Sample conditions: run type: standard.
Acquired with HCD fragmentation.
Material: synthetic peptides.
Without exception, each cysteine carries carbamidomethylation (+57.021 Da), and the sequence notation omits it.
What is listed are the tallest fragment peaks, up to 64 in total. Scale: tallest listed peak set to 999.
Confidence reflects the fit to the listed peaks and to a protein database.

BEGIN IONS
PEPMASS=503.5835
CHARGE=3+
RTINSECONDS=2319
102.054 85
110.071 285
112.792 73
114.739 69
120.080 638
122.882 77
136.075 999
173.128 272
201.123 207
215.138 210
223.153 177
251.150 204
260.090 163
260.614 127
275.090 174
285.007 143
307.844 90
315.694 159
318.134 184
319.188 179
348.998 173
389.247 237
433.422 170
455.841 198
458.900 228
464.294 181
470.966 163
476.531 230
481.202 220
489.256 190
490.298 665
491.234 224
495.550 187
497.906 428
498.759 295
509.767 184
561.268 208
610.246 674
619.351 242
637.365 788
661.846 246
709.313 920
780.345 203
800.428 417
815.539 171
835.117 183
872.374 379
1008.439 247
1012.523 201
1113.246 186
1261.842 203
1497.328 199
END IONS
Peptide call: HEVDEVYFTLTR 0.99
Mods: none; Formula: C68H101N17O22; Monoisotopic mass: 1507.7307 Da; Precursor mass error: -1.3 ppm; Cleavages seen: 6 of 11; Stretches of unproven order: H1-D4, L10-R12
Explained peaks: immonium E (102.054), immonium H (110.071), immonium F (120.080), immonium Y (136.075), int TL (215.138), y5^2 (319.188), y3 (389.247), b4 (481.202), y4 (490.298), parent-17^3 (497.906), b5 (610.246), y5-18 (619.351), y5 (637.365), b6 (709.313), y6 (800.428), b7 (872.374)